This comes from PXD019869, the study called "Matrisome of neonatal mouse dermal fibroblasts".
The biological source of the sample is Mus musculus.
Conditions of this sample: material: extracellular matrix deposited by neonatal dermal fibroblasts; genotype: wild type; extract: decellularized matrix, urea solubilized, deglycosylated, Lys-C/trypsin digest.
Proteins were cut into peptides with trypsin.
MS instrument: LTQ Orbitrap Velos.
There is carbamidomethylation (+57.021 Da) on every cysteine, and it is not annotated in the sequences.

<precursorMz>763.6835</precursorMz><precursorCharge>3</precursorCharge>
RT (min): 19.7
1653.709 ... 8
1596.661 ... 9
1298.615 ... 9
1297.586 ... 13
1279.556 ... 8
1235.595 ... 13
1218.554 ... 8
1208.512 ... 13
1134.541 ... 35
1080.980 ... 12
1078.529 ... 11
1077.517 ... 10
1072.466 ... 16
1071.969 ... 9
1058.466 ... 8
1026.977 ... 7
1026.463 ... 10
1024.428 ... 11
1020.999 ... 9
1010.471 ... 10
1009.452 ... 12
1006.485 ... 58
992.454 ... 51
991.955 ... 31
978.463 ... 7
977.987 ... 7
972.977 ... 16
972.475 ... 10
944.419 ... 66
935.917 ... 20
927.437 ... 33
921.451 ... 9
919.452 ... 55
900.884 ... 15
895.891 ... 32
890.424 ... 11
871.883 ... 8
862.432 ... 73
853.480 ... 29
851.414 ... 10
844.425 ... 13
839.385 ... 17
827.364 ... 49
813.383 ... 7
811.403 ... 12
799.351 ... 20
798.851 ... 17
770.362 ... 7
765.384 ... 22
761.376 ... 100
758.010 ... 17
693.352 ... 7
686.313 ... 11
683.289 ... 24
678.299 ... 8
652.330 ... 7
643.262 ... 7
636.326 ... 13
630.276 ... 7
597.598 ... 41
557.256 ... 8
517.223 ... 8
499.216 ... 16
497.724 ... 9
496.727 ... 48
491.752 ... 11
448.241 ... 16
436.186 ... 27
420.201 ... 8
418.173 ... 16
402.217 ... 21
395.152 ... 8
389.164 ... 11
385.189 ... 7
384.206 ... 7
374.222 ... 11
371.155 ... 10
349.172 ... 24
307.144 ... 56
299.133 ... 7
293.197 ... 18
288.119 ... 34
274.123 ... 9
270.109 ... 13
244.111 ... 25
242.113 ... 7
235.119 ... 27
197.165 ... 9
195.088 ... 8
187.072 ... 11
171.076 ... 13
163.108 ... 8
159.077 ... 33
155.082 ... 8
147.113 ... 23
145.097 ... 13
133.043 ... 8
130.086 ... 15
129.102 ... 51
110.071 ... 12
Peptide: KICPHGPGYATDGRDIDECK (0.99)
Theoretical neutral mass: 2288.0314 Da
Precursor mass error: -1.2 ppm
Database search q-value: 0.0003
Protein match: Fibrillin-2 (Fbn2, Q61555)
Residues: 2428-2447
Species: Mus musculus
Measured neutral mass: 2288.029 Da
Residues the ladder does not order: P7-Y9, T11-D12, G13-D15, I16-D17
Assigned peaks: 110.071 [imm(H)]; 129.102 [y1-H2O]; 130.086 [y1-NH3]; 133.043 [imm(C(cam))]; 147.113 [y1]; 270.109 [internal ATD-H2O]; 288.119 [internal ATD]; 307.144 [y2]; 374.222 [a3]; 384.206 [b3-H2O]; 385.189 [b3-NH3]; 395.152 [internal CPH]; 402.217 [b3]; 418.173 [y3-H2O]; 436.186 [y3]; 496.727 [y8++]; 636.326 [b5]; 683.289 [y18+++]; 693.352 [b6]; 758.010 [p-NH3+++]; 798.851 [y14++]; 799.351 [y14++ iso1]; 813.383 [b15++]; 827.364 [y15++]; 895.891 [y16++]; 927.437 [b17++]; 935.917 [y17-NH3++]; 944.419 [y17++]; 991.955 [b18++]; 992.454 [y8]; 1024.428 [y18++]; 1071.969 [b19++]; 1072.466 [y19-NH3++]; 1080.980 [y19++]; 1208.512 [y10]; 1279.556 [y11]; 1297.586 [b12]; 1653.709 [y15]